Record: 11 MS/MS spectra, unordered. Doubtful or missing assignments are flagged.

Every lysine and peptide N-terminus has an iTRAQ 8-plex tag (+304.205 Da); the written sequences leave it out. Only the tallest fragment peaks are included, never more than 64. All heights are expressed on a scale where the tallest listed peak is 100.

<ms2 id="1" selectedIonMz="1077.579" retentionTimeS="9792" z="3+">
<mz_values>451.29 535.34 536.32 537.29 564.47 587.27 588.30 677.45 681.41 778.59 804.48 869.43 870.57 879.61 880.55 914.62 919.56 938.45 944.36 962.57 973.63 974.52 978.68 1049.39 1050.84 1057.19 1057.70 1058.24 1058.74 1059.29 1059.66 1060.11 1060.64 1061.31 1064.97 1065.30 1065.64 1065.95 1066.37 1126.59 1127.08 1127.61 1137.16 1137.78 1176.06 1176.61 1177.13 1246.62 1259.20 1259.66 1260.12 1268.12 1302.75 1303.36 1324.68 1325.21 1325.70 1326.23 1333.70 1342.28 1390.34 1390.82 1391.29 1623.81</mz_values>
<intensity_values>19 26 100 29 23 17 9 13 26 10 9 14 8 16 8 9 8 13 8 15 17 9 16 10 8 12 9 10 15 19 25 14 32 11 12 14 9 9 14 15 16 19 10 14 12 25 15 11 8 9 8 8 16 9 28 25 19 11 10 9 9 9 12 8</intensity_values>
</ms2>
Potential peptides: {"NFDPPIEEFNDPYQQLVTTLIK selected as M+1": 0.55, "NFDPPIEEFN[+0.9840]DPYQQLVTTLIK": 0.30}
Deamidation and a 13C precursor both add about 1 Da.
Protein match: Prenylcysteine oxidase 1 (Pcyox1, Q99ML5)
Matched peaks, taking the likeliest candidate: 681.41 (b(3)), 564.47 (y(2)), 451.29 (y(1)), 879.61 (y(5)), 978.68 (y(6)), 1126.59 (b(16)++), 677.45 (y(3)), 1176.06 (b(17)++), 1057.19 (y(15)++), 1246.62 (b(8)), 778.59 (y(4)), 1333.70 (b(20)++), 1390.34 (b(21)++), 804.48 (y(11)++), 880.55 (y(5) M+1), 1268.12 (b(19)-H2O++)

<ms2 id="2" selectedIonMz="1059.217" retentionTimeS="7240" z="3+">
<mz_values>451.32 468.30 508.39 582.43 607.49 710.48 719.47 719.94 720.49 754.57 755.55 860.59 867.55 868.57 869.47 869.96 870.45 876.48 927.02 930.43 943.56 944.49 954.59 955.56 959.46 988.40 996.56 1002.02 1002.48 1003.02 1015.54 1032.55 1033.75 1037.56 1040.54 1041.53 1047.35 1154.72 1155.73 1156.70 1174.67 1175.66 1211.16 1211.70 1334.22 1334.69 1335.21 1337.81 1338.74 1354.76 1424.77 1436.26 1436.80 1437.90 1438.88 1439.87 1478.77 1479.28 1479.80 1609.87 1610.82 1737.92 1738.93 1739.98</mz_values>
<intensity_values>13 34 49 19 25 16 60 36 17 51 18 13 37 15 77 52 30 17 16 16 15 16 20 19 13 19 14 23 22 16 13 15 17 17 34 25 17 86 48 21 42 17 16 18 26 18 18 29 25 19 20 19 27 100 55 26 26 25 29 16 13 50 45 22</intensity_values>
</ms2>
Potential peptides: {"YGGPPPDSVYSGQQPSVGTEIFVGK selected as M+1": 0.50, "YGGPPPDSVYSGQQ[+0.9840]PSVGTEIFVGK": 0.20, "YGGPPPDSVYSGQ[+0.9840]QPSVGTEIFVGK": 0.15}
Matched peaks, taking the likeliest candidate: 1437.90 (y(11)), 1154.72 (y(8)), 869.47 (b(14)++), 719.47 (y(11)++), 1438.88 (y(11) M+1), 754.57 (y(4)), 1737.92 (b(14)), 508.39 (y(2)), 1155.73 (y(8) M+1), 1738.93 (b(14) M+1), 1174.67 (b(9)), 867.55 (y(5)), 468.30 (b(1)), 1337.81 (b(10)), 1334.22 (b(23)++), 607.49 (y(3)), 1338.74 (b(10) M+1), 1002.02 (b(17)-H2O++), 1424.77 (b(11)), 582.43 (b(3)), 755.55 (y(4) M+1), 1175.66 (b(9) M+1), 876.48 (y(14)++), 1609.87 (b(13)), 1211.16 (b(21)++), 868.57 (y(5) M+1), 996.56 (y(6)), 860.59 (b(14)-H2O++), 1610.82 (b(13) M+1), 451.32 (y(1))

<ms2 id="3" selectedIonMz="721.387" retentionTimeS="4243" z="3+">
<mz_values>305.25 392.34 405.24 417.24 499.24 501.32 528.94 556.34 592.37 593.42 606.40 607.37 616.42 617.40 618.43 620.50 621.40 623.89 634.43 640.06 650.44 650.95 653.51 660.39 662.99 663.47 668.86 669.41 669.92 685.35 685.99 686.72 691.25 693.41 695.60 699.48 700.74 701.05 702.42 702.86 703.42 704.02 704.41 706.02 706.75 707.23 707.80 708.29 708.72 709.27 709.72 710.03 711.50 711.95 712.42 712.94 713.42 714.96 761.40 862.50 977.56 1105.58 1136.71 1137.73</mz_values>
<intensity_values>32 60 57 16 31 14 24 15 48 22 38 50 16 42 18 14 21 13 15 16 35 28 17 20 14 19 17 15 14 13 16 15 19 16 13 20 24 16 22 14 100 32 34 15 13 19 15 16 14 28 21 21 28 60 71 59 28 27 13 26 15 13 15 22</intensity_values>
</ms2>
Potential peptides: {"QRPASLVQDTTSAETPR selected as M+1": 0.60}
Matched peaks: 405.24 (a(1)), 650.44 (b(9)++), 862.50 (y(8)), 528.94 (b(7)++), 660.39 (y(6)), 701.05 (b(10)++), 977.56 (y(9)), 669.41 (b(3)-NH3), 702.86 (y(13)++), 1105.58 (y(10)), 761.40 (y(7))

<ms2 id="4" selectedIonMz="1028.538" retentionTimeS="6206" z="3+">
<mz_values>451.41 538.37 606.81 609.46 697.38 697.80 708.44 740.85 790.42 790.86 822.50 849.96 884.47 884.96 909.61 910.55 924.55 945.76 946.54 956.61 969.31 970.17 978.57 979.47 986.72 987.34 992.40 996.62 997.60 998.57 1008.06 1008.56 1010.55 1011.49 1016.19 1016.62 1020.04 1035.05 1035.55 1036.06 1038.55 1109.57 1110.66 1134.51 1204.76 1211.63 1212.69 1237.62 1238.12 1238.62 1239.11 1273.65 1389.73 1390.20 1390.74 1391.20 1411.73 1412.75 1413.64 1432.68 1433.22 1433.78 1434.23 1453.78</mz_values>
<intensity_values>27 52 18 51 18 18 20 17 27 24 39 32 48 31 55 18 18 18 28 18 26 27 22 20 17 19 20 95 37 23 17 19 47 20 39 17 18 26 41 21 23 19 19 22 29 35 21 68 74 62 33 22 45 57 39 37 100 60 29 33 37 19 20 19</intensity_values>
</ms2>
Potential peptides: {"M[+15.9949]SGDLSSNVTVSVTSSTISSNVASK selected as M+1": 0.85}
Monoisotopic mass: 3081.5961 Da
Protein match: Keratin, type II cytoskeletal 2 epidermal (KRT2, P35908)
Matched peaks: 1411.73 (b(11)), 996.62 (y(7)), 1237.62 (b(22)++), 1412.75 (b(11) M+1), 909.61 (y(6)), 538.37 (y(2)), 609.46 (y(3)), 884.47 (b(15)-H2O++), 822.50 (y(5)), 997.60 (y(7) M+1), 1211.63 (b(9)), 849.96 (b(14)++), 790.42 (b(13)-H2O++), 451.41 (y(1)), 978.57 (y(7)-H2O or b(17)-H2O++), 1212.69 (b(9) M+1), 708.44 (y(4)), 1109.57 (y(8)), 910.55 (y(6) M+1)

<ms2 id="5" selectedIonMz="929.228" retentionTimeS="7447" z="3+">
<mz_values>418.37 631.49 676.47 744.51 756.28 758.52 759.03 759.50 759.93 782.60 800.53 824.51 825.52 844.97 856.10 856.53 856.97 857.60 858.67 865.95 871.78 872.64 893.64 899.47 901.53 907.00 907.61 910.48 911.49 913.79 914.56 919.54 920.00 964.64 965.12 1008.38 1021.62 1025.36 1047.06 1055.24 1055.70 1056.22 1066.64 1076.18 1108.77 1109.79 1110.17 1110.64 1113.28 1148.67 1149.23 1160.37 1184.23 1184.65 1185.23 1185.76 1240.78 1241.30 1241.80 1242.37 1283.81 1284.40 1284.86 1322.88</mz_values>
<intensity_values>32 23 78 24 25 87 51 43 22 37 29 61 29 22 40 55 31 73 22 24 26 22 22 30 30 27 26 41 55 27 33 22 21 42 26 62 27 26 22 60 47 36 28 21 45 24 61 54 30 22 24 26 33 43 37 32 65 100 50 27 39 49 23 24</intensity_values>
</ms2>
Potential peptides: {"LAAAILGGVDQIHIKPGAK selected as M+1": 0.85, "LAAAILGGVDQ[+0.9840]IHIKPGAK": 0.05}
Deamidation and a 13C precursor both add about 1 Da.
Monoisotopic mass: 2783.7153 Da
Protein match: rRNA 2'-O-methyltransferase fibrillarin (Fbl, P22509)
Matched peaks, taking the likeliest candidate: 676.47 (y(4)), 857.60 (b(6)), 1055.24 (b(15)++), 1108.77 (y(5)), 1184.65 (y(18)++), 964.64 (y(13)++), 782.60 (b(13)++), 914.56 (b(7)), 418.37 (b(1)), 1113.28 (y(16)++), 800.53 (y(9)++), 1021.62 (y(14)++), 907.61 (y(11)++), 1109.79 (y(5) M+1), 744.51 (b(5)), 631.49 (b(4)), 1148.67 (y(17)++), 858.67 (b(6) M+1)

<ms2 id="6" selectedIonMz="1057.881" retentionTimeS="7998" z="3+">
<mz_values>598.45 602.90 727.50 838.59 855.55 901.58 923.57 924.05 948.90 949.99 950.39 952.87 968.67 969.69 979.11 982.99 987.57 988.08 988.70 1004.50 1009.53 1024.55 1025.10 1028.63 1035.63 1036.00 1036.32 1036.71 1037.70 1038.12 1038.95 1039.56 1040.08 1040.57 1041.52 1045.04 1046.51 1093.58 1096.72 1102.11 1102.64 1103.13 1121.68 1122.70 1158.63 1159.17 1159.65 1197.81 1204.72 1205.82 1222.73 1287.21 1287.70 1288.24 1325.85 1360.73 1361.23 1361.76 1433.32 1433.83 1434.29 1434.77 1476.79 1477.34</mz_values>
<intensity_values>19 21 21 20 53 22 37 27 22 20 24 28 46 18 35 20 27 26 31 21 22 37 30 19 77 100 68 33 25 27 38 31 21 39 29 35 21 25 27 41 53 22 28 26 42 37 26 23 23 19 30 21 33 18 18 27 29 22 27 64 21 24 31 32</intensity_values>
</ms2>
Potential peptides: {"RLEGGSSNVFSMFEQTQIQEFK selected as M+1": 0.90}
Monoisotopic mass: 3169.6328 Da
Matched peaks: 855.55 (y(4)), 968.67 (y(5)), 1158.63 (b(18)++), 1102.11 (b(17)++), 923.57 (b(14)++), 1222.73 (b(19)++), 1096.72 (y(6)), 1360.73 (b(21)++), 987.57 (b(15)++), 1038.12 (b(16)++), 1197.81 (y(7)), 1204.72 (b(9)), 727.50 (y(3)), 1287.21 (b(20)++), 602.90 (b(9)++), 598.45 (y(2)), 1205.82 (b(9) M+1), 969.69 (y(5) M+1), 1325.85 (y(8))

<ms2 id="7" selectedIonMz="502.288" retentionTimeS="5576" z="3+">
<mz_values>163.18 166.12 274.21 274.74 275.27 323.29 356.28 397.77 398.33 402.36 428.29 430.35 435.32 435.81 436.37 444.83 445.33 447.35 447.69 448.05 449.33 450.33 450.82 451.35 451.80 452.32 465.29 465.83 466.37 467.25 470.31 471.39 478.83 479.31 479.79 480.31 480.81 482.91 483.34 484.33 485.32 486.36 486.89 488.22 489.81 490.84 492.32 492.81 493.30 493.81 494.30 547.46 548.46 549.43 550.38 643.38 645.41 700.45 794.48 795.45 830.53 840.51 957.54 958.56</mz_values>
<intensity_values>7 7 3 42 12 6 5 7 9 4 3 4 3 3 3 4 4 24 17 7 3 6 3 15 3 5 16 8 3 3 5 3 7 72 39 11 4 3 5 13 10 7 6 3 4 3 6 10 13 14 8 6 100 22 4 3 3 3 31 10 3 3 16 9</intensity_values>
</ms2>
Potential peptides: {"R[+0.9840]GQFYPK": 0.35, "RGQ[+0.9840]FYPK": 0.15}
These differ only in where the modification sits.
Matched peaks, taking the likeliest candidate: 548.46 (y(2)), 479.31 (b(5)++), 274.74 (y(2)++), 794.48 (b(4)), 549.43 (y(2) M+1), 957.54 (b(5)), 451.35 (y(1)), 493.81 (y(5)++), 795.45 (b(4) M+1), 958.56 (b(5) M+1), 397.77 (b(4)++)

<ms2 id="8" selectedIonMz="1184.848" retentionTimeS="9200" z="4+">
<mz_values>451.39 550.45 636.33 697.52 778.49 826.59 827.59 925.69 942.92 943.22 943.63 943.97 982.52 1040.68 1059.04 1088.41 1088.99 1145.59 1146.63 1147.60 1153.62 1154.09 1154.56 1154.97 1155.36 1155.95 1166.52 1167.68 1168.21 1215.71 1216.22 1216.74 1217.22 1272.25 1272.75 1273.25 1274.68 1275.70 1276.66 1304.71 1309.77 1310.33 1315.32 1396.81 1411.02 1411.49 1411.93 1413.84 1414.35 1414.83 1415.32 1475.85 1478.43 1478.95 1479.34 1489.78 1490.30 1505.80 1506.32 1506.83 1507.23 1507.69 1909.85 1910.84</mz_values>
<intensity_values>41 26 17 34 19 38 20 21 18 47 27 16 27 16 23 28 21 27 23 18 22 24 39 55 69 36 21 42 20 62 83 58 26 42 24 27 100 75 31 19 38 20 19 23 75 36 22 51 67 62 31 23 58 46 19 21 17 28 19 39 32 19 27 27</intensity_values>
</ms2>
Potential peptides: {"MNEVGFYEPFM[+15.9949]DEPSVIPNKPYTEEELVEFVK selected as M+1": 0.50, "MNEVGFYEPFM[+15.9949]DEPSVIPN[+0.9840]KPYTEEELVEFVK": 0.25}
Deamidation and a 13C precursor both add about 1 Da.
Matched peaks, taking the likeliest candidate: 1274.68 (b(8)), 1275.70 (b(8) M+1), 1215.71 (y(15)++), 1478.43 (y(20)++), 1154.97 (y(24)+++), 1413.84 (y(19)++), 943.22 (y(19)+++), 1272.25 (y(16)++), 1167.68 (y(7)), 451.39 (y(1)), 826.59 (y(4)), 697.52 (y(3)), 982.52 (b(6)), 1910.84 (b(13) M+1), 1145.59 (b(7)), 1909.85 (b(13)), 550.45 (y(2)), 1146.63 (b(7) M+1), 1153.62 (b(17)++), 925.69 (y(5)), 827.59 (y(4) M+1), 778.49 (b(4))

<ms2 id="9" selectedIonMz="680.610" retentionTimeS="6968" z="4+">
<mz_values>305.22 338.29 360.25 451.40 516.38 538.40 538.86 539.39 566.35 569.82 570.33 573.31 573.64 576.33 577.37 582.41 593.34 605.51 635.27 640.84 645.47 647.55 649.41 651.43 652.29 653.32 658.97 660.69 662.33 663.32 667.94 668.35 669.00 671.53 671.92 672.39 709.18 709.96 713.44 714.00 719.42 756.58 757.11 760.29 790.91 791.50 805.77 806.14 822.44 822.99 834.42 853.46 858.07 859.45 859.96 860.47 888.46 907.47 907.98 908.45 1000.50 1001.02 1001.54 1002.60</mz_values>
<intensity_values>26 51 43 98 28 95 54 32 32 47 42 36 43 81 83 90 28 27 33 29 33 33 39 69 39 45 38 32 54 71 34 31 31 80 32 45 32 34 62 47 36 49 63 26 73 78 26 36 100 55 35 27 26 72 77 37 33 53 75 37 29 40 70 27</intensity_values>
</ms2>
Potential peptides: {"GIGIENIHYLN[+0.9840]DGLWHMK": 0.65, "GIGIENIHYLNDGLWHMK selected as M+1": 0.20}
Deamidation and a 13C precursor both add about 1 Da.
Protein match: Malignant T-cell-amplified sequence 1 (Mcts1, Q4G009)
Matched peaks, taking the likeliest candidate: 451.40 (y(1)), 582.41 (y(2)), 791.50 (y(10)++), 859.96 (y(11)++), 907.98 (b(14)++), 651.43 (b(9)++), 822.99 (b(12)++), 1001.02 (b(15)++), 719.42 (y(3)), 709.96 (y(9)++), 888.46 (b(6)), 645.47 (b(4)), 605.51 (y(12)-H2O+++)

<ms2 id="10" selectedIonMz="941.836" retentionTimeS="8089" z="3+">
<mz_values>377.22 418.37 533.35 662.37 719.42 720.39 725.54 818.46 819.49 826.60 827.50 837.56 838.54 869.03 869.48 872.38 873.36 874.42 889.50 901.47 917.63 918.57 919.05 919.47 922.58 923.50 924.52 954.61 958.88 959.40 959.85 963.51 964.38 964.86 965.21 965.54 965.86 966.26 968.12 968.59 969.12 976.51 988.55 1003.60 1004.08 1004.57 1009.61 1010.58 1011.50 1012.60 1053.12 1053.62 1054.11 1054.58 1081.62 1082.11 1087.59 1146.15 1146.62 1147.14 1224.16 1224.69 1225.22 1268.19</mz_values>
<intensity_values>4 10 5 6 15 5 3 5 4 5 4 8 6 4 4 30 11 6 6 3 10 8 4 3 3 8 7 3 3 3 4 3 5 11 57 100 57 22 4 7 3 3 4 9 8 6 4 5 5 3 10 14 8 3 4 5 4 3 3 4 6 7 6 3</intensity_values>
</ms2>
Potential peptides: {"LPPLPVTPGM[+15.9949]EGAGVVVAVGEGVSDR": 0.90}
Monoisotopic mass: 2822.5155 Da
Protein match: Synaptic vesicle membrane protein VAT-1 homolog (Vat1, Q3MIE4)
Matched peaks: 872.38 (y(9)-NH3), 719.42 (y(7)), 873.36 (y(9)-NH3 M+1), 418.37 (b(1)), 1053.12 (b(19)++), 1003.60 (b(18)++), 889.50 (y(9)), 662.37 (y(6)), 818.46 (y(8)), 533.35 (y(5)), 720.39 (y(7) M+1), 988.55 (y(10)), 1081.62 (b(20)++), 869.03 (b(15)++), 1087.59 (y(11)), 968.12 (b(17)++), 377.22 (y(3)), 725.54 (b(4)), 901.47 (y(19)++)

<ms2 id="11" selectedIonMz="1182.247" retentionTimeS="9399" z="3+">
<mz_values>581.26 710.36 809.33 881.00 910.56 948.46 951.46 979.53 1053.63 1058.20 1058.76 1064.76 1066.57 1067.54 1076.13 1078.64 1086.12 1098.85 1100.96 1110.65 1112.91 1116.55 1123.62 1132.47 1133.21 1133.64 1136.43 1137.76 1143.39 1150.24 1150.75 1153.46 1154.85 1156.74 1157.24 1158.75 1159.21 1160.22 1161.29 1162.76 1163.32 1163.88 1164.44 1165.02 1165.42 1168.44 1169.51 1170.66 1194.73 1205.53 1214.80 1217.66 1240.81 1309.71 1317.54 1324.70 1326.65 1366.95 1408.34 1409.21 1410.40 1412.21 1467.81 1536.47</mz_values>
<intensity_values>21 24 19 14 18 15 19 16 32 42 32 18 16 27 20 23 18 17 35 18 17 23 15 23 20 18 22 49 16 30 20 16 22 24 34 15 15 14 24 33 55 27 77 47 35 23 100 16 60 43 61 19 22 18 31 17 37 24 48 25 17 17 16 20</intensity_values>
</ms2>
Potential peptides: {"NPNAVVTLENWQFEEWGSQVTVVSSDM[+15.9949]R selected as M+2": 0.25, "N[+0.9840]PNAVVTLENWQFEEWGSQVTVVSSDM[+15.9949]R selected as M+1": 0.15, "NPNAVVTLEN[+0.9840]WQFEEWGSQVTVVSSDM[+15.9949]R selected as M+1": 0.05, "NPN[+0.9840]AVVTLENWQFEEWGSQVTVVSSDM[+15.9949]R selected as M+1": 0.05}
Deamidation and a 13C precursor both add about 1 Da.
Matched peaks, taking the likeliest candidate: 1194.73 (b(18)-H2O++), 1137.76 (y(10)), 1408.34 (b(22)-H2O++), 1317.54 (b(20)++), 710.36 (y(6)), 809.33 (y(7)), 910.56 (y(8)), 1467.81 (y(13))

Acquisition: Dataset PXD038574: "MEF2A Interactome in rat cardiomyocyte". Sample source (organism): Rattus norvegicus. Proteins were proteolysed with trypsin. Instrument: Orbitrap Fusion, CID. Expect fragment mass errors of up to 0.5 m/z.